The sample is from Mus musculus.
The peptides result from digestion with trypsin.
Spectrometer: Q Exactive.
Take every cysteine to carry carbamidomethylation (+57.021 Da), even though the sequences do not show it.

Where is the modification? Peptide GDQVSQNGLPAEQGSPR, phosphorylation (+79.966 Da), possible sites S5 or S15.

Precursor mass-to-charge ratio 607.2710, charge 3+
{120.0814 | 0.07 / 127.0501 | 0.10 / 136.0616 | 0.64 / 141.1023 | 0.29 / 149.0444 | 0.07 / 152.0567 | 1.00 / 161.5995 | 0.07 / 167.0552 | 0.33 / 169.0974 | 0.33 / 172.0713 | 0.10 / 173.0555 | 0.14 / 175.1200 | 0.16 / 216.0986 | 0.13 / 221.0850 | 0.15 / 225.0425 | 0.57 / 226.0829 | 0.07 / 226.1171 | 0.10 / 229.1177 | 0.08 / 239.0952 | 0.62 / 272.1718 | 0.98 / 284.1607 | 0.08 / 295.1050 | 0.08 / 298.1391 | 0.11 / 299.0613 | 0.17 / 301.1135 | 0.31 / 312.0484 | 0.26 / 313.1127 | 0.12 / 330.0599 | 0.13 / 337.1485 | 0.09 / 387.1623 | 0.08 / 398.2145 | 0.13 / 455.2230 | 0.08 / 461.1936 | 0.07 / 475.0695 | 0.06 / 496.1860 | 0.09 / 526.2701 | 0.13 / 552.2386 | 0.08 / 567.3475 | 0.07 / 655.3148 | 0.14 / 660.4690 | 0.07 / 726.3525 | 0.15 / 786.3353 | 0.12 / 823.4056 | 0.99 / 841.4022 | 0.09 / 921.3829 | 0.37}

y4 at 496.1860, b8 at 786.3353 and y8 at 921.3829 will fit S15 but will not fit S5. S15 carries the modification: GDQVSQNGLPAEQGS(ph)PR.

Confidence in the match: 99%
Labelled peaks: 823.41: y8-H3PO4, 272.17: y2, 921.38: y8, 301.11: b3, 175.12: y1, 726.35: y7-H3PO4, 655.31: y6-H3PO4, 173.06: b2, 398.21: y4-H3PO4, 526.27: y5-H3PO4, 786.34: b8, 298.14: int(PAE), 496.19: y4, 387.16: int(SQNG), 461.19: y8²⁺